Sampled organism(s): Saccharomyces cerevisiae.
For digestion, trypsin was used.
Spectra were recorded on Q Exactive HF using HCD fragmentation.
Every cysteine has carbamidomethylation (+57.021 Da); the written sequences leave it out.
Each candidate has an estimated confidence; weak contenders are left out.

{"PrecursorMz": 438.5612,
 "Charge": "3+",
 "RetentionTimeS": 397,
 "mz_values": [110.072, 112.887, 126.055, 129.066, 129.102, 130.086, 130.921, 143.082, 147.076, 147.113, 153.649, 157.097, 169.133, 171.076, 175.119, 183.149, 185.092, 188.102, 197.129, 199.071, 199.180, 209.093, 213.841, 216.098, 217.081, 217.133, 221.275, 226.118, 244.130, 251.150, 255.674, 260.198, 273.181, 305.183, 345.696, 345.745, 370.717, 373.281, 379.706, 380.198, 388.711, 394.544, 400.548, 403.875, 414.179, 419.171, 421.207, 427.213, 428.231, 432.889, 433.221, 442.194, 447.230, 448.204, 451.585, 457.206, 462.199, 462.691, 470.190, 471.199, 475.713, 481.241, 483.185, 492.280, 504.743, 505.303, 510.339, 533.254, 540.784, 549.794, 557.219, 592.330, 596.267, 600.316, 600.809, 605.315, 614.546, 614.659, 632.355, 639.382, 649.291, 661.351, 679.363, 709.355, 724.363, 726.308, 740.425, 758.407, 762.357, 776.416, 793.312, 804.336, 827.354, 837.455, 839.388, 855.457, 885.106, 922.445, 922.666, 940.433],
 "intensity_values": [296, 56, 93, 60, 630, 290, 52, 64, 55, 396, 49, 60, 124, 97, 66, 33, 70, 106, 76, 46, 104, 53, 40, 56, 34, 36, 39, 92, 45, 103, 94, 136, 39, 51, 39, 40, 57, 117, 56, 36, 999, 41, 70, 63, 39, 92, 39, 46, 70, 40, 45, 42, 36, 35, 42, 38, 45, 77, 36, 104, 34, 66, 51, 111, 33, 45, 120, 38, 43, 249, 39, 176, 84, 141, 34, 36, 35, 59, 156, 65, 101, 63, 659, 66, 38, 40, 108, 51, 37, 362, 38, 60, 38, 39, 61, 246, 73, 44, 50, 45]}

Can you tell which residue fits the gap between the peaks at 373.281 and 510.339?
Measured gap 137.058 versus residue mass 137.059: a match to histidine (H).

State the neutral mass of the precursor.
Neutral mass: 1312.662 Da; formula: (m/z − 1.00728) × 3.

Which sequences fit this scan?
NTDKDTEHLIK
Confidence in the match: near certain, 99%

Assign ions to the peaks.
[(129.10, "y1-H2O"), (147.11, "y1"), (110.07, "imm(H)"), (130.09, "y1-NH3"), (549.79, "y9^2"), (855.46, "y7"), (600.32, "y10^2"), (260.20, "y2"), (510.34, "y4"), (373.28, "y3"), (492.28, "y8^2"), (740.43, "y6"), (188.10, "a2"), (471.20, "b8^2"), (255.67, "y4^2"), (462.69, "b8-NH3^2"), (428.23, "y7^2"), (400.55, "y10^3"), (481.24, "TEHL internal"), (639.38, "y5"), (804.34, "b7"), (370.72, "y6^2"), (216.10, "b2"), (483.19, "DTEH internal"), (199.07, "b2-NH3"), (462.20, "b8-H2O^2"), (433.22, "precursor-NH3^3 13C"), (540.78, "y9-H2O^2"), (442.19, "b4-NH3"), (432.89, "precursor-NH3^3"), (557.22, "b5-NH3")]